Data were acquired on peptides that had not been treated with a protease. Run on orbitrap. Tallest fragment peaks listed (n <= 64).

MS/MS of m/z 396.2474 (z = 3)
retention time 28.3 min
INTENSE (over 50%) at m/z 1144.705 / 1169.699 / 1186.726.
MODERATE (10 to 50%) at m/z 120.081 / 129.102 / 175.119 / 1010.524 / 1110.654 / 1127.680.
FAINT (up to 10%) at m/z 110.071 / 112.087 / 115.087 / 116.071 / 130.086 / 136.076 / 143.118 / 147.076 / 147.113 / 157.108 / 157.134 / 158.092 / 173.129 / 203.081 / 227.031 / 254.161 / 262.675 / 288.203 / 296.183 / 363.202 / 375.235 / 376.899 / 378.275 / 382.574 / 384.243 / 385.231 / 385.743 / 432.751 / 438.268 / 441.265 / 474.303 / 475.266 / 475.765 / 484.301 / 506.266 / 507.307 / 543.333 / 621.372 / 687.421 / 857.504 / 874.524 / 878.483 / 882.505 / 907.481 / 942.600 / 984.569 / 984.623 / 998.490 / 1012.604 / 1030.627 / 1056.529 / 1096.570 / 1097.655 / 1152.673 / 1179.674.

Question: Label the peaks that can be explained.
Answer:
175.119: y1
288.203: y2
375.235: y3
474.303: y4
621.372: y5
874.524: y7
1030.627: y8
157.108: b2++
158.092: y1-NH3
857.504: y7-NH3
507.307: y8-NH3++
296.183: b2-NH3
882.505: b7-NH3
441.265: b7-H2O++
1186.726: parent
112.087: Imm-R-NH3
120.081: Imm-F

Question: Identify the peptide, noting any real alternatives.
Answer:
1) RRPRFVSLR | 0.99

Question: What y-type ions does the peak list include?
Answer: y1, y2, y3, y4, y5, y7 and y8.

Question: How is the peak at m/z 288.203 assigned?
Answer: The signal at m/z 288.203 is annotated y2: the last 2 residues (LR), charge 1+.

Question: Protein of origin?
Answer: Large ribosomal subunit protein mL63 (MRPL57, Q9BQC6), residues 22 to 30.

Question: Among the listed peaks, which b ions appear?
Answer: b2.